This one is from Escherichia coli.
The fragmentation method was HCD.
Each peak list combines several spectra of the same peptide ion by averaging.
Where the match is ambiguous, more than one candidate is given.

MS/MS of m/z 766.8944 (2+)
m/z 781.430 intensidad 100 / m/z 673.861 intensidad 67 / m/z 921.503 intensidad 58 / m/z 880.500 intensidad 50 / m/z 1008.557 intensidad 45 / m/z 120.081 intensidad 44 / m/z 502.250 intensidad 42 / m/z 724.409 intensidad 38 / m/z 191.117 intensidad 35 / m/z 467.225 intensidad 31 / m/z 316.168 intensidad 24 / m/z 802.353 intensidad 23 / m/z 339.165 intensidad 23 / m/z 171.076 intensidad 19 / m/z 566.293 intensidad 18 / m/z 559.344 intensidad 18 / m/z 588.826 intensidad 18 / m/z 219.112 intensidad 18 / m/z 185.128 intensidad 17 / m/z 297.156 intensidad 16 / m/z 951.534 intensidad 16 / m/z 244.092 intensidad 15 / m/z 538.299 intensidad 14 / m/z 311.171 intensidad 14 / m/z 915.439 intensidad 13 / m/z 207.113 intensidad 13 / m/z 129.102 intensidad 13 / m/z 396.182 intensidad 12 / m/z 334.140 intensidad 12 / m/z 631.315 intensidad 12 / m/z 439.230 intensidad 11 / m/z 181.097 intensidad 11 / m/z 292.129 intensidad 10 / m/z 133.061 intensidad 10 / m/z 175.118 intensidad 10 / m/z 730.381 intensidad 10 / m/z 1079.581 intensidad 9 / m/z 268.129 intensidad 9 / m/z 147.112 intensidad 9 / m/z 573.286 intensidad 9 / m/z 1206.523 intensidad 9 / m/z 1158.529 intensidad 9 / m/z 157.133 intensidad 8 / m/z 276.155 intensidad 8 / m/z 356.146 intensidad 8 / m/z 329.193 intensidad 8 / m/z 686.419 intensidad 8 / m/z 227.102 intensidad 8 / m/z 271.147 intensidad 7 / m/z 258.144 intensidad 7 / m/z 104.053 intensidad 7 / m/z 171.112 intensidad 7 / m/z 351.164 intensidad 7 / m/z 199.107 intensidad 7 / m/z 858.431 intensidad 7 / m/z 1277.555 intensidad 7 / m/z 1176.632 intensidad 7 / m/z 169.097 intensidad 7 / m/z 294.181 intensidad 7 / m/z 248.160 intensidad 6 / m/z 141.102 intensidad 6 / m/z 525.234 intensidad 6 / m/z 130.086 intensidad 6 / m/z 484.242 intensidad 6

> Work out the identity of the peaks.
175.118 y1 +R | 329.193 y3 +GP | 724.409 y8 | 781.430 y9 +G | 880.500 y10 +V | 951.534 y11 +A | 1008.557 y12 +G | 588.826 y14^2 +PA | 730.381 y17^2 +EPG | 525.234 b6 | 297.156 int. PAGA

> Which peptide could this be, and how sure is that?
1) G(ox)EPGPAGAVGPAGAVGPR (prob. 99%)

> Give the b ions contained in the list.
b6.

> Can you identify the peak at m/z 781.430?
Assignment for m/z 781.430: y9, i.e. the last 9 residues (GPAGAVGPR), charge 1+.

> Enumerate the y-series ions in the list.
y1, y3, y8, y9, y10, y11, y12, y14 and y17.

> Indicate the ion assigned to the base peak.
The peak at m/z 781.430 belongs to y9, i.e. the last 9 residues (GPAGAVGPR), charge 1+.